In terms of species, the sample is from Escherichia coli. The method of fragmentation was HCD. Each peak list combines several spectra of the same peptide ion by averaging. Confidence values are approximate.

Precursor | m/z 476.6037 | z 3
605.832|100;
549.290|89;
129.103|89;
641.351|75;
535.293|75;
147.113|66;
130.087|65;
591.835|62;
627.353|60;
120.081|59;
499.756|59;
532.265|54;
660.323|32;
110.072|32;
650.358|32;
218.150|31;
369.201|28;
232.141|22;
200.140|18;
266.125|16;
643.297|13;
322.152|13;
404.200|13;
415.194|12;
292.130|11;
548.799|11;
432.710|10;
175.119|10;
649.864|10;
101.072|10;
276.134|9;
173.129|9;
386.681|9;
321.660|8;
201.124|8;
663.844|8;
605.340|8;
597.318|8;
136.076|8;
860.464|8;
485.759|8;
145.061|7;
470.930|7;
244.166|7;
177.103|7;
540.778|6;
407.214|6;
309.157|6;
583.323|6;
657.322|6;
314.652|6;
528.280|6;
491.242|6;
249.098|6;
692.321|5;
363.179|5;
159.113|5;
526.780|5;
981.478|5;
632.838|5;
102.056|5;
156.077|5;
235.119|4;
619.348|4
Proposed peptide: REEIERGQVLAK
Chance of being right: 99%
Also possible: none close
Elemental formula: C60H106N20O20
Calculated mass: 1426.7892 Da
Order taken from the database: R1-E3, G7-Q8
Interpreted peaks:
  101.072 immonium Q
  102.056 immonium E
  129.103 y1-H2O
  130.087 y1-NH3
  147.113 y1
  200.140 y2-H2O
  201.124 y2-NH3
  218.150 y2
  407.214 b6++
  415.194 b3
  470.930 precursor-NH3+++
  491.242 b8-NH3++
  499.756 b8++
  528.280 b4
  540.778 b9-NH3++
  549.290 b9++
  597.318 b10-NH3++
  605.832 b10++
  627.353 y11-H2O++
  632.838 b11-NH3++
  641.351 b11++
  657.322 b5
  981.478 b8-NH3